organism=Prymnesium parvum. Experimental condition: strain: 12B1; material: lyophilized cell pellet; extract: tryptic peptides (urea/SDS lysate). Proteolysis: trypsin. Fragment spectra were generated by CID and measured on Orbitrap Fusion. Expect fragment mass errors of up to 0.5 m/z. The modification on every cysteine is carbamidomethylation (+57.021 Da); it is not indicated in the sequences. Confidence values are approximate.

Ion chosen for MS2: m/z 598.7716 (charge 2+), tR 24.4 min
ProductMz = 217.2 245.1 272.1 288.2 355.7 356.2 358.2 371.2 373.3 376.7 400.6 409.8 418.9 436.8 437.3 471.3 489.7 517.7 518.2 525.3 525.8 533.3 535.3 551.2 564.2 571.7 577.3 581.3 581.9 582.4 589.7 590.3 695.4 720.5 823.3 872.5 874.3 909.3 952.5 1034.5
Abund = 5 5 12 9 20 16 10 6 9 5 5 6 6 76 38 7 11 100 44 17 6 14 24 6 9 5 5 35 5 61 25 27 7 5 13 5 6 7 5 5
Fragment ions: 245.1 (b2), 288.2 (y3-NH3), 356.2 (b3-H2O), 525.3 (y11++), 589.7 (precursor-H2O++), 695.4 (y7), 823.3 (y9), 874.3 (b9-H2O), 952.5 (y10)
Leading candidate: FPEGASSSEASK (confidence 90%)
Monoisotopic mass: 1195.5357 Da | Precursor error: -5.9 ppm | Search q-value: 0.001 | Protein: Uncharacterized protein (AB1Y20_012278, A0AB34IP03) | Species: Prymnesium parvum | Order not shown by the fragments: G4-A5, S6-K12